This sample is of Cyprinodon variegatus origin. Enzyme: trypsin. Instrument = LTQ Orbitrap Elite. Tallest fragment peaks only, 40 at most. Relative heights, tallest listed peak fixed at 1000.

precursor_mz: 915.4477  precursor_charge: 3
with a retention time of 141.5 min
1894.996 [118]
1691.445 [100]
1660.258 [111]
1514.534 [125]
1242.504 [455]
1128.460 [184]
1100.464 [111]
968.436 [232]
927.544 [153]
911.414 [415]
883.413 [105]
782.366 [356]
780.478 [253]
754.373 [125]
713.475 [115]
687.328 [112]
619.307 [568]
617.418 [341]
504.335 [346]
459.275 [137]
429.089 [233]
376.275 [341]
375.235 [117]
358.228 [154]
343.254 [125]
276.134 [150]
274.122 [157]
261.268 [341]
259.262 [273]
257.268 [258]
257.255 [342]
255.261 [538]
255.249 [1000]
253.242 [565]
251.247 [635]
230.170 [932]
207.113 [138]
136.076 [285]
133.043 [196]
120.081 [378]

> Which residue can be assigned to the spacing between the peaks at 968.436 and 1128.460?
The two peaks differ by 160.024; this matches cysteine (C) with carbamidomethylation, residue mass 160.031.

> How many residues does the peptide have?
18 residues in total.

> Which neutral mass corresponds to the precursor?
Computed: 2743.321 Da. Method: (m/z − 1.00728) × 3.

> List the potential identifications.
1. (tmt)-QTC(cam)YEGC(cam)NVNSFQFYLQK(tmt) (99%)

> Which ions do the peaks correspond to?
376.275 y1 +K(tmt)
504.335 y2 +Q
617.418 y3 +L
780.478 y4 +Y
927.544 y5 +F
358.228 b1 +(tmt)-Q
459.275 b2 +T
619.307 b3 +C(cam)
782.366 b4 +Y
911.414 b5 +E
968.436 b6 +G
1128.460 b7 +C(cam)
1242.504 b8 +N
754.373 a4
883.413 a5
1100.464 a7
120.081 immonium F
133.043 immonium C(cam)
136.076 immonium Y
230.170 tag ion

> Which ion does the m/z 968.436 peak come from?
The peak at m/z 968.436 belongs to b6, i.e. the first 6 residues (QTCYEG), charge 1+.

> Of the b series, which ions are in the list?
b1, b2, b3, b4, b5, b6, b7 and b8.

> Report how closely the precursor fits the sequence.
theoretical_mz=915.4453; error=+2.6 ppm.